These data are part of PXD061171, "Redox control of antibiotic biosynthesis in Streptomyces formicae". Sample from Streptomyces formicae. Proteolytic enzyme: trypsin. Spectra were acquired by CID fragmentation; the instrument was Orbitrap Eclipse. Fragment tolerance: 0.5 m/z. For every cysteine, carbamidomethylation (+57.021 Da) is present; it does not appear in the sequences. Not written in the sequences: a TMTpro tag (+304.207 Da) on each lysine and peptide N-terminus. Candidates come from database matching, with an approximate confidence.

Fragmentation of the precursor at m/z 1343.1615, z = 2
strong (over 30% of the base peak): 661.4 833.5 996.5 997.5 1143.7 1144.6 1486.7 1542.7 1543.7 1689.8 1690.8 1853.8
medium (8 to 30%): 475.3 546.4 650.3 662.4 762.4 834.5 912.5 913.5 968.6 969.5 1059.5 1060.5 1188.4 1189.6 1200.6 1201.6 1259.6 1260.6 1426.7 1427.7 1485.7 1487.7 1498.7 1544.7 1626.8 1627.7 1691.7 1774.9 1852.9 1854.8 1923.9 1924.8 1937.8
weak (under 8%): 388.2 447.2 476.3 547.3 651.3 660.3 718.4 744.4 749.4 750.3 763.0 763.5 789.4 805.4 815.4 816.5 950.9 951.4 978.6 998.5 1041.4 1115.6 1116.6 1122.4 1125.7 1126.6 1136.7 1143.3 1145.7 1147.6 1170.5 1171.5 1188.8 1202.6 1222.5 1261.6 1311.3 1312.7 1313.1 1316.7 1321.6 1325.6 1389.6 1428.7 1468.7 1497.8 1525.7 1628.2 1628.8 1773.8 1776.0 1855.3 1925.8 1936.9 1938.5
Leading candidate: GIADTAYFGPEAEFYVFDNVR [very high, 99%]
Calculated monoisotopic mass: 2684.3083 Da; Mass error: +0.0 ppm; From protein: Glutamine synthetase (KY5_2186, A0A291Q6Z0); Position in protein: 120-140; Taxon: Streptomyces formicae; Measured neutral mass: 2684.308 Da; Termini: one end was not made by the enzyme; Stretches of unproven order: G1-I2, P10-E11, F17-D18, N19-R21
Interpreted peaks: {"y3": 388.2, "y5": 650.3, "y6": 749.4, "y7": 912.5, "y8": 1059.5, "y9": 1188.4, "y10": 1259.6, "y12": 1485.7, "y13": 1542.7, "y14": 1689.8, "y15": 1852.9, "y16": 1923.9, "b2": 475.3, "b3": 546.4, "b4": 661.4, "b5": 762.4, "b6": 833.5, "b7": 996.5, "b8": 1143.7, "b9": 1200.6, "b11": 1426.7, "b12": 1497.8, "b13": 1626.8, "b14": 1773.8, "b15": 1936.9, "y8-H2O": 1041.4, "y9-H2O": 1170.5, "y12-NH3": 1468.7, "y13-NH3": 1525.7, "b5-H2O": 744.4, "b6-H2O": 815.4, "b7-H2O": 978.6, "b8-H2O": 1125.7, "a6": 805.4, "a7": 968.6, "a8": 1115.6, "b2 iso1": 476.3, "b3 iso1": 547.3, "y5 iso1": 651.3, "b4 iso1": 662.4, "y6 iso1": 750.3, "b6 iso1": 834.5, "y7 iso1": 913.5, "b7 iso1": 997.5, "b11 iso1": 1427.7, "b13 iso1": 1627.7}